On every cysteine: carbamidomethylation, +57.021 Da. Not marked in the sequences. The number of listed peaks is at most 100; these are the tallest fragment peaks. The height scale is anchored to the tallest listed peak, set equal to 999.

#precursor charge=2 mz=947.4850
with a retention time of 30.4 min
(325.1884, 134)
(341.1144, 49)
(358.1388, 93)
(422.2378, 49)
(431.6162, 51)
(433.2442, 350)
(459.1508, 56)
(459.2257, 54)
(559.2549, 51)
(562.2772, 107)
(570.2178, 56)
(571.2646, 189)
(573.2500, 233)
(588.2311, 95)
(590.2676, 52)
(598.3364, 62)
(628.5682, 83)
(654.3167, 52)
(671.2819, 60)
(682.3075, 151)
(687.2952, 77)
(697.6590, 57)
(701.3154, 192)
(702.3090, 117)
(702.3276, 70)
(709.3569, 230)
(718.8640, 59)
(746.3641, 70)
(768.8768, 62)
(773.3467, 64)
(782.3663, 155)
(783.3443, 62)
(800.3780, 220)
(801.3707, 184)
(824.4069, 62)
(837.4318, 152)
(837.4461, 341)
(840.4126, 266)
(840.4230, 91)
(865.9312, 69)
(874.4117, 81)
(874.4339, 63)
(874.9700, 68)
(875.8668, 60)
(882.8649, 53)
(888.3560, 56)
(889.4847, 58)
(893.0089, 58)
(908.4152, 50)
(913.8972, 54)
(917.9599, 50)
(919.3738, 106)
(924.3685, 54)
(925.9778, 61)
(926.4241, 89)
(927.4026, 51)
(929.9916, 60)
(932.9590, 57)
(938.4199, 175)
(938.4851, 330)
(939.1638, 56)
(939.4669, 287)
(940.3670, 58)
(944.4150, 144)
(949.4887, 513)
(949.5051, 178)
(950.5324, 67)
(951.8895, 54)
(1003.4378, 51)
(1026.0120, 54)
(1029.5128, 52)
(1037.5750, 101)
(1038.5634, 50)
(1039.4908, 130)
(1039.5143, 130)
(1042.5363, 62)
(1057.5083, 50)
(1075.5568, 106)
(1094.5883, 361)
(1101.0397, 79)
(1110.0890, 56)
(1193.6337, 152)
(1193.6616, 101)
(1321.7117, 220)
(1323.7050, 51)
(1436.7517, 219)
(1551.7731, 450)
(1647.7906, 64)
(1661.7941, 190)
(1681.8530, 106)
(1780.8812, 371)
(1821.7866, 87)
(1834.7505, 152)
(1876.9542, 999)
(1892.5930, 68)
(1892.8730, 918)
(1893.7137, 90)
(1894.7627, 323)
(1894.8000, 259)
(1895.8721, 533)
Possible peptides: {"ITQN[Deamidated]DQVGSIKFENATK": "98%"}
Modifications: deamidation on N4
Chemical formula: C81H132N22O30
Theoretical neutral mass: 1892.9480 Da
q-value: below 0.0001
Ion assignments:
433.2442 → y4
562.2772 → y5
709.3569 → y6
837.4461 → y7
950.5324 → y8
1037.5750 → y9
1094.5883 → y10
1193.6616 → y11
1321.7117 → y12
1436.7517 → y13
718.8640 → y13(2+)
1551.7731 → y14
840.4126 → y15(2+)
1780.8812 → y16
573.2500 → b5
701.3154 → b6
800.3780 → b7
944.4150 → b9
1057.5083 → b10
874.4339 → b16(2+)
1661.7941 → y15-18
325.1884 → b3-18
782.3663 → b7-18
783.3443 → b7-17
926.4241 → b9-18
927.4026 → b9-17
1039.5143 → b10-18
865.9312 → b16-17(2+)
938.4851 → prec-18(2+)

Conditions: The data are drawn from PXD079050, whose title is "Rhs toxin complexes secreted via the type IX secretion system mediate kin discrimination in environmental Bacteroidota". The sample derives from Chryseobacterium nematophagum. Proteins were digested with trypsin. Mass spectrometer: timsTOF HT.